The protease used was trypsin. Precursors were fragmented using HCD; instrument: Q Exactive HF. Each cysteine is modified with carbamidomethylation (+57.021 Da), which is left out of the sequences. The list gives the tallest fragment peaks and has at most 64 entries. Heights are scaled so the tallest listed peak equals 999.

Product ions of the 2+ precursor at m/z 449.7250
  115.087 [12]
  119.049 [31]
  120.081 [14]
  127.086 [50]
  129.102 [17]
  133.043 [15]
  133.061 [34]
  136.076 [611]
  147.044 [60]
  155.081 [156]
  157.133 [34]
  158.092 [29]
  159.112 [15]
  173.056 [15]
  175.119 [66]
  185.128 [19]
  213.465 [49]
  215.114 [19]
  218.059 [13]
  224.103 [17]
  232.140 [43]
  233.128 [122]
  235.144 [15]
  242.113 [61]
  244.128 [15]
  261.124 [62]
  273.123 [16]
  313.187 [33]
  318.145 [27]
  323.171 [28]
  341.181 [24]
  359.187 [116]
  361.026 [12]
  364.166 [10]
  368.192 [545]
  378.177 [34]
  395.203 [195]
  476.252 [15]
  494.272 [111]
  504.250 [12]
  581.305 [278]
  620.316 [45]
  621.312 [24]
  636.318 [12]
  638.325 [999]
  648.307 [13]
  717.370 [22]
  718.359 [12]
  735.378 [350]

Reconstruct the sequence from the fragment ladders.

The precursor, m/z 449.7250 with charge state 2+, has neutral mass 897.435 Da.

y series from the C-terminal end, starting value H2O + H+ (19.018):
y1 175.119: +156.101 = R
y2 232.140: +57.021 = G
y3 395.203: +163.063 = Y
y4 494.272: +99.069 = V
y5 581.305: +87.033 = S
y6 638.325: +57.020 = G
y7 735.378: +97.053 = P
Beyond the last y ion, up to the whole peptide (MH+): 163.06 = Y

Start at 1.007 (a proton) and follow the b series from the N-terminus:
b2 261.124: +260.117 = possibly L/I + M(+15.99), or P + Y (order not shown)
b3 318.145: +57.021 = G
b5 504.250: +186.105 = possibly S + V (order not shown)
The whole peptide (MH+ - H2O) lies 376.18 above the last b ion, matching a gap that this step does not resolve

Record: peptide YPGSVYGR, matched; mass 897.434 Da, calculated.

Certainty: near certain, 99%
What each peak is:
- 127.086: int(PG-CO)
- 136.076: imm(Y)
- 155.081: int(PG)
- 158.092: y1-NH3
- 175.119: y1
- 215.114: y2-NH3
- 224.103: int(PGS-H2O)
- 232.140: y2
- 233.128: a2
- 242.113: int(PGS)
- 244.128: int(GSV)
- 261.124: b2
- 318.145: b3
- 341.181: int(PGSV)
- 359.187: y7-H2O++
- 368.192: y7++
- 378.177: y3-NH3
- 395.203: y3
- 476.252: a5
- 494.272: y4
- 504.250: b5
- 581.305: y5
- 620.316: y6-H2O
- 638.325: y6
- 717.370: y7-H2O
- 735.378: y7